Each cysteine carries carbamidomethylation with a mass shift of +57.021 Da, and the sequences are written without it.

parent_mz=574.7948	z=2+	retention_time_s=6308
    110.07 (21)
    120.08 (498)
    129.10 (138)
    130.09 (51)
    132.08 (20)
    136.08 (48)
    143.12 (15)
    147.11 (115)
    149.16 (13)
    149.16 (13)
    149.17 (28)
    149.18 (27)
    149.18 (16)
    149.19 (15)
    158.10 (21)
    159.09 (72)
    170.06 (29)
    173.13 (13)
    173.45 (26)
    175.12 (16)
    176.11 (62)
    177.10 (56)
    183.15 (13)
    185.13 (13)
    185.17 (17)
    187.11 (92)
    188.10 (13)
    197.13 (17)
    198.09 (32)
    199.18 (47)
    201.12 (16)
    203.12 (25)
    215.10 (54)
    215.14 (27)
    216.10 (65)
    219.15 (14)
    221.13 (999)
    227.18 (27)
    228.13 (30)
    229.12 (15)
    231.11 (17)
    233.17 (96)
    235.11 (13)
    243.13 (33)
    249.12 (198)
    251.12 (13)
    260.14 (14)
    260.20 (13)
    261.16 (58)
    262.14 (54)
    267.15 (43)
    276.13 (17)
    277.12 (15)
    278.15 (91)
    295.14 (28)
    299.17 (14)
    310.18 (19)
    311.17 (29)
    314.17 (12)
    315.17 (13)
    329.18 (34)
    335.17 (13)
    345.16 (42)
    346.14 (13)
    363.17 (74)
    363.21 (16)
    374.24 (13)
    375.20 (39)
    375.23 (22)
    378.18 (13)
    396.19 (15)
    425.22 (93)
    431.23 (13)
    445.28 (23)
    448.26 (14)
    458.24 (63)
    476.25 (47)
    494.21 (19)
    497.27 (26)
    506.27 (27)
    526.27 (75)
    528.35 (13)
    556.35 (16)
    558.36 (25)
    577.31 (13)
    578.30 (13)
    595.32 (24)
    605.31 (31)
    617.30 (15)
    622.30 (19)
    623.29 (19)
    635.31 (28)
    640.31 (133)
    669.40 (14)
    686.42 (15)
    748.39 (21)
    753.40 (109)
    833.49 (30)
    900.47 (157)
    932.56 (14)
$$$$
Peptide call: TFFINTFMK (confidence 99%)
Modifications: none | Elemental formula: C56H81N11O13S | Theoretical neutral mass: 1147.5736 Da | Cleavages seen: 7 of 8 | Species: Fusobacterium nucleatum | Neutral mass: 1147.575 Da
Marked peaks:
120.08  imm. F
129.10  y1-H2O
130.09  y1-NH3
147.11  y1
188.10  int NT-CO
198.09  int NT-H2O
216.10  int NT
221.13  a2
228.13  int IN
231.11  b2-H2O
233.17  int FI-CO
249.12  b2
260.14  y2-H2O
261.16  int FI
267.15  int FF-CO
278.15  y2
295.14  int FF
311.17  int INT-H2O
329.18  int INT
345.16  int NTF-H2O
363.17  int NTF
375.20  int FIN
378.18  b3-H2O
396.19  b3
425.22  y3
476.25  int FINT
494.21  int NTFM
526.27  y4
605.31  b5-H2O
622.30  y5-H2O
623.29  y5-NH3
640.31  y5
753.40  y6
900.47  y7

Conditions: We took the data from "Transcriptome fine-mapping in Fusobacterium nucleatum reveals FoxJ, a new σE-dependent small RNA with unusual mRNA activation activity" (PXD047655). Origin (species): Fusobacterium nucleatum subsp. nucleatum ATCC 23726. Sample details: strain: ATCC 23726; material: cells; genome: NZ_CP028109.1. The digest was prepared with trypsin. Instrument: Orbitrap Fusion (fragmentation by HCD).